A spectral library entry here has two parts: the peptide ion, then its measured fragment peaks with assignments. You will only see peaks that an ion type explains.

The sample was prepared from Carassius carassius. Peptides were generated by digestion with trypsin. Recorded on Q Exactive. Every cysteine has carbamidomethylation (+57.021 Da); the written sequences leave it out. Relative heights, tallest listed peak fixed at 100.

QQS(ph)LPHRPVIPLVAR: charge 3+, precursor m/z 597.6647
1254.777 / 100 y11, 1436.876 / 33 y13-H3PO4, 555.362 / 24 y5, 864.563 / 18 y8, 1020.667 / 9 y9, 1367.853 / 9 y12,
175.118 / 5 y1, 1157.726 / 5 y10, 565.008 / 4 p-H3PO4(3+), 700.427 / 2 int PHRPVI, 278.183 / 2 y5(2+), 458.308 / 1 y4,
239.113 / 1 b2-H2O, 407.093 / 1 b3-NH3, 345.223 / 1 y3
Probability: 99%

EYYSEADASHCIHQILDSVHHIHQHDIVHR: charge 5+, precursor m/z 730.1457
3191.513 / 100 y27, 2975.451 / 85 y25, 1842.949 / 45 y15, 1729.858 / 44 y14, 265.118 / 43 a2, 1428.730 / 41 y11,
1041.535 / 28 y8, 524.331 / 21 y4, 646.344 / 17 y10(2+), 217.082 / 16 int SE, 438.169 / 16 b3-H2O, 1452.698 / 10 y24(2+),
175.119 / 9 y1, 521.270 / 9 y8(2+), 639.354 / 8 y5, 293.113 / 7 b2, 726.742 / 7 p-NH3(5+), 807.912 / 7 y13(2+),
312.179 / 7 y2, 1035.510 / 7 y26(3+), 776.413 / 6 y6, 411.244 / 5 y3, 741.057 / 5 y18(3+), 538.948 / 5 y13(3+),
431.226 / 5 y10(3+), 158.094 / 3 y1-NH3
Probability: 99%